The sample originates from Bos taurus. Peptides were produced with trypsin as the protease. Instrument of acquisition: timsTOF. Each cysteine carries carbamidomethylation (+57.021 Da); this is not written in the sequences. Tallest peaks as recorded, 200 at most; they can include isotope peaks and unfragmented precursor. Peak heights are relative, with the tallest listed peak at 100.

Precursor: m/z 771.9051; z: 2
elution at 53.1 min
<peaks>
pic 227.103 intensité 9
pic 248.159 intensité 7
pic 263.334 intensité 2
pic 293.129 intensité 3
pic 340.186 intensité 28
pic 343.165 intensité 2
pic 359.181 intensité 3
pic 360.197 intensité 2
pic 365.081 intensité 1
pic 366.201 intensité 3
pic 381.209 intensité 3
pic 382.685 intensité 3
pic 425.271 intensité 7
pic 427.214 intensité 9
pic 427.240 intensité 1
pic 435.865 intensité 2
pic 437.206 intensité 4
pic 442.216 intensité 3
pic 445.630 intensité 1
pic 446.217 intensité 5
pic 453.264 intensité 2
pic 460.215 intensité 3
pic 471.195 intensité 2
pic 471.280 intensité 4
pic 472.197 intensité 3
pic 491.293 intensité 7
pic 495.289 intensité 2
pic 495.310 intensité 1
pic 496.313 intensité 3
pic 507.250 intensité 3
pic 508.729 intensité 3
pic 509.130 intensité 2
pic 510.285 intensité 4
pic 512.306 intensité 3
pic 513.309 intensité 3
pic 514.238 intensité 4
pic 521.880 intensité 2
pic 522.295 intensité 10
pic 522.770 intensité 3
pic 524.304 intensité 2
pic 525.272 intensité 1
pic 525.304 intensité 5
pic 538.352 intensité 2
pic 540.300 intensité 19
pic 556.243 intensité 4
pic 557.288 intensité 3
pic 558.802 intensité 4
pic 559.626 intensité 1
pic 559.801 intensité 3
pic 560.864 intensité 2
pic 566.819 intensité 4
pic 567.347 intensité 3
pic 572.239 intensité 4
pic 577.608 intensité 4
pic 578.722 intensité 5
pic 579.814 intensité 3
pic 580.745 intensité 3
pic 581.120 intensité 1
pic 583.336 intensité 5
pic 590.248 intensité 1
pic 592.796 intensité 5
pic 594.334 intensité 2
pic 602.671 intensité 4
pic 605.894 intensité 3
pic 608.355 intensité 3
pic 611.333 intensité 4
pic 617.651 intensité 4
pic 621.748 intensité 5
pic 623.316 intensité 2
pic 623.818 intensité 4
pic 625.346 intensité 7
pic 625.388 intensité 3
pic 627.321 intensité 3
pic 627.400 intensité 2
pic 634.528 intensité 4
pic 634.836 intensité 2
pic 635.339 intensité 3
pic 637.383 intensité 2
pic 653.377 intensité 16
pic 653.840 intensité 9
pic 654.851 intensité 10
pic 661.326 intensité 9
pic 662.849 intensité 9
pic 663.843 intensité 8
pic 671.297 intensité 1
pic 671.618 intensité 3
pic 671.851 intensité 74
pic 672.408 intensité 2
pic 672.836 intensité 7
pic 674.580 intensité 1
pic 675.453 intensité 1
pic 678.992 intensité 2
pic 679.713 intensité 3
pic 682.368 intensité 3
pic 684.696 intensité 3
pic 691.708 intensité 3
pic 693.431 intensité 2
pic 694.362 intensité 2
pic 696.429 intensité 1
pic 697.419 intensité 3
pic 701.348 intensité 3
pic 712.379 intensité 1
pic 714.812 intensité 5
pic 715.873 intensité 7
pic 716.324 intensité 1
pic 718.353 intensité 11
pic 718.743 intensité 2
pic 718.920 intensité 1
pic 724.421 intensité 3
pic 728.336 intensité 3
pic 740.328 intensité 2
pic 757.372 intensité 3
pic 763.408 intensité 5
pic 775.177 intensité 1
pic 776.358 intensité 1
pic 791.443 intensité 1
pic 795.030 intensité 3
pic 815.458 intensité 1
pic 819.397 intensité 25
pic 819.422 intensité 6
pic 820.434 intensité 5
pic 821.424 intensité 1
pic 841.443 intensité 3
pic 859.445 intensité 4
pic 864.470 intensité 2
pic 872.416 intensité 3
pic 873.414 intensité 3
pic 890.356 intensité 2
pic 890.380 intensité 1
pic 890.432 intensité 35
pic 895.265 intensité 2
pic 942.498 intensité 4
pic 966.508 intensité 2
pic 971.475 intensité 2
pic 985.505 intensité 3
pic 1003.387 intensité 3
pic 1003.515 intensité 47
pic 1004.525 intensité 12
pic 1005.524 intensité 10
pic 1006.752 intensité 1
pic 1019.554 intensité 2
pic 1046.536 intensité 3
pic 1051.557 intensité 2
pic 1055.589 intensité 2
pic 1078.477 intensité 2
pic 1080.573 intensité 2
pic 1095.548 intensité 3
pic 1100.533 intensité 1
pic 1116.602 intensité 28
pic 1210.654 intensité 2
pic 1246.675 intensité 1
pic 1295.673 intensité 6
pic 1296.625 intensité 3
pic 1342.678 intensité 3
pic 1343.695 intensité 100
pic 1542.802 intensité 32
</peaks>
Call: LSPELLATGHFETK [firm, 99%]
Molecular formula: C70H111N17O22
Precursor error: -8.6 ppm
Bond coverage: 10 of 13
Source protein: Hexokinase-2 (HK2, A0A3Q1LZ02)
Residues: 324-337
Precursor neutral mass: 1541.796 Da
Ions assigned:
PE internal	227.10
y2	248.16
PEL internal	340.19
b4	427.21
y8-NH3(2+)	437.21
GHFE internal	471.20
y4-NH3	507.25
a5	512.31
b5-H2O	522.30
PELLA internal	524.30
b5	540.30
y10(2+)	558.80
y11(2+)	623.32
a6	625.39
b6	653.38
y5	661.33
y12-H2O(2+)	662.85
y12(2+)	671.85
a7	696.43
y6	718.35
b7	724.42
y7	819.40
b9-H2O	864.47
y8-H2O	872.42
y8-NH3	873.41
y8	890.43
y9-H2O	985.51
y9	1003.52
y9 13C	1004.53
y9 13C2	1005.52
b10	1019.55
y10	1116.60
b12	1295.67
y12	1342.68
precursor	1542.80